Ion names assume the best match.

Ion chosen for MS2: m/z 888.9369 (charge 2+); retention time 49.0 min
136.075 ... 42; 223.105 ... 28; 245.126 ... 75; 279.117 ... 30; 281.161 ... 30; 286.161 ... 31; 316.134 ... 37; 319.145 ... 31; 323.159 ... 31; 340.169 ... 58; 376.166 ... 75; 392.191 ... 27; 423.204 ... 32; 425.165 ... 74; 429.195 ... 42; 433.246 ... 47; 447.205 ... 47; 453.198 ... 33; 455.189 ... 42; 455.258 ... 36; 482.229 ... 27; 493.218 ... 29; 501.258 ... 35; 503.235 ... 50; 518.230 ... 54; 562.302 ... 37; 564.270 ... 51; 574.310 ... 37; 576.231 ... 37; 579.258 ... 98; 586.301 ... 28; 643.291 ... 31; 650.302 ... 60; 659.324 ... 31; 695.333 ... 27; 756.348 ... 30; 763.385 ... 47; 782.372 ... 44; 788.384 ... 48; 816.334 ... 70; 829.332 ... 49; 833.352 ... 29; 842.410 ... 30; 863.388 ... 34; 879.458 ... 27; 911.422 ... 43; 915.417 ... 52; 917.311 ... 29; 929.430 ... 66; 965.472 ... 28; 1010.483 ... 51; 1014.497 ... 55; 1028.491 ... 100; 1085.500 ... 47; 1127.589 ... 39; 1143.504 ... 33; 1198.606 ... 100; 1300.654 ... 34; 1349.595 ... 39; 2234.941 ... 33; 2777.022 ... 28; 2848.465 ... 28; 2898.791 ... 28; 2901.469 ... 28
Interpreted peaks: internal-PFM 376.166 | internal-APFM 447.205 | y(5) 579.258 | y(6) 650.302 | b(7)-H2O 782.372 | b(8)-H2O 911.422 | b(8) 929.430 | b(9)-H2O 1010.483 | b(9) 1028.491 | b(10) 1127.589 | b(11) 1198.606
Peptide candidates:
  IPELDMTEVVAPFMAN | 0.90
Monoisotopic mass: 1775.8474 Da
Mass error: +6.7 ppm
Share of listed intensity explained: 26%
Bond coverage: 4 of 15
Source protein: Prosaposin (PSAP, P07602)
Protein positions: 159-174
Taxon: Homo sapiens
Measured neutral mass: 1775.859 Da
Order not fixed by the main ion series: I1-E8, P12-N16

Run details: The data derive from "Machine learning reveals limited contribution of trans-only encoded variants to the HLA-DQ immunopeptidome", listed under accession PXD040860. Biological source: Homo sapiens. Recorded for this sample: run type: fraction series; strain: IHW09093; material: HLA-homozygous B lymphoblastoid cells; medium: RPMI with 15% fetal bovine serum and sodium pyruvate; extract: HLA-DQ-bound peptides (SPVL3 antibody affinity eluate); fraction: RP-HPLC fraction 27. Proteolytic digestion was not part of the sample preparation. Instrument for these spectra: TripleTOF 5600.